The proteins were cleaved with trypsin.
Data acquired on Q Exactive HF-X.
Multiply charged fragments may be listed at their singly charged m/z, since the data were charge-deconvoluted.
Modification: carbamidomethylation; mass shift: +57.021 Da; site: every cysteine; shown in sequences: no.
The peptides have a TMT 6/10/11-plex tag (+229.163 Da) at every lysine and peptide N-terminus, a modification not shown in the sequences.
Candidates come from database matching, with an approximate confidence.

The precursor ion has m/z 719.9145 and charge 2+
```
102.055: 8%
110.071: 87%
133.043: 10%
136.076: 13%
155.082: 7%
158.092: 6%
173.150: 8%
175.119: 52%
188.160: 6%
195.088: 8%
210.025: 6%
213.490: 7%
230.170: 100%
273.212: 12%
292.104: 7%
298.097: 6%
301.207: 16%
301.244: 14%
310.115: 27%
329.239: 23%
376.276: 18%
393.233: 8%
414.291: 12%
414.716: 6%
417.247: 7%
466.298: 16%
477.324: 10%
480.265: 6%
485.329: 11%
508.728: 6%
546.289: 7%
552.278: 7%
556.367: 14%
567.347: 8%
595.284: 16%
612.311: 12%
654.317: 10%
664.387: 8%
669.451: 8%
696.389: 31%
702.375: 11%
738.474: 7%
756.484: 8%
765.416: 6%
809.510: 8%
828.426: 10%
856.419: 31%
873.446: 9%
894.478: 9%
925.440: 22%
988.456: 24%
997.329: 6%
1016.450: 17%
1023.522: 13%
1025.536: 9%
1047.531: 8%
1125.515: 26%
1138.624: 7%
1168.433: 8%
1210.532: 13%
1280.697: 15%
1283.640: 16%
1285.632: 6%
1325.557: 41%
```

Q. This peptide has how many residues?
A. The peptide is 12 residues long.

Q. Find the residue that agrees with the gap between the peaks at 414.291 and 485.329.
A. A residue mass of 71.037, that of alanine (A), matches the observed gap of 71.038.

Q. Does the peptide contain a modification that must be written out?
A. Modifications to report: none.

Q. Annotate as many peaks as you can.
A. 175.119 y1 +R, 612.311 y5, 1025.536 y10, 1138.624 y11 +L, 301.207 b1 +A, 414.291 b2 +L, 485.329 b3 +A, 556.367 b4 +A, 669.451 b5 +L, 756.484 b6 +S, 158.092 y1-NH3, 595.284 y5-NH3, 738.474 b6-H2O, 809.510 b7-H2O, 273.212 a1, 102.055 Imm-E, 230.170 tag ion

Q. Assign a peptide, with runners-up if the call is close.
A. ALAALSAPPNER
Reliability: almost certain, 99%

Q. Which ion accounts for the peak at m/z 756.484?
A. m/z 756.484, ion b6, the first 6 residues (ALAALS), charge 1+.

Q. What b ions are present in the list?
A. b1, b2, b3, b4, b5 and b6.